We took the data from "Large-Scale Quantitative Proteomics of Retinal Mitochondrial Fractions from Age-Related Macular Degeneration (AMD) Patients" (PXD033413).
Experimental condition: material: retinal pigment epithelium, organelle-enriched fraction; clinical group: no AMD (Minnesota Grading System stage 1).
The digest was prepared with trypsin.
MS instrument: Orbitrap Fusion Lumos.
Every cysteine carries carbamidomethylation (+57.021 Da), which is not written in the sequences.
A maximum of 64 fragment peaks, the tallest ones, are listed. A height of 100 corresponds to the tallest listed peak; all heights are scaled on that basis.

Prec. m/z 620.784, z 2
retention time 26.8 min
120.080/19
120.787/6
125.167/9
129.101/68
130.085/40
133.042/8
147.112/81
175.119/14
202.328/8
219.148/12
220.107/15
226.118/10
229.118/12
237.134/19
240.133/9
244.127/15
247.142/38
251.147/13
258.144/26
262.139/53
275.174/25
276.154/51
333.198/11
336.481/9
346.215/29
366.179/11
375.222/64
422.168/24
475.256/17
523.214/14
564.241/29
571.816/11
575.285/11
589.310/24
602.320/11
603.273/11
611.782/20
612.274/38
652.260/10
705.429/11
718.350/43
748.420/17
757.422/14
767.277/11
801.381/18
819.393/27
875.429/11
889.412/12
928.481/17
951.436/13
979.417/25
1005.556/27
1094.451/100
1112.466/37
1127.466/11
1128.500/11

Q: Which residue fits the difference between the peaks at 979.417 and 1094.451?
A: The spacing of 115.034 matches aspartate (D), whose residue mass is 115.027.

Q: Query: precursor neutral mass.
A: 1239.553 Da, calculated as (m/z − 1.00728) × 2.

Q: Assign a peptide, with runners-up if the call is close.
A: LGFRDETCDK (prob. 0.99)

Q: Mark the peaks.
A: 1094.451 is b9; 147.112 is y1; 129.101 is y1-H2O; 262.139 is y2; 718.350 is b6; 130.085 is y1-NH3; 612.274 is prec-NH3^2; 564.241 is y9^2; 819.393 is b7; 979.417 is b8; 589.310 is b5; 422.168 is y3; 611.782 is prec-H2O^2; 120.080 is immonium F; 801.381 is b7-H2O; 244.127 is y2-H2O; 523.214 is y4; 951.436 is a8; 767.277 is y6; 1127.466 is y9; 652.260 is y5; 133.042 is immonium C(cam)

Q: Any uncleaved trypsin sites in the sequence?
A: 1 missed, following R4.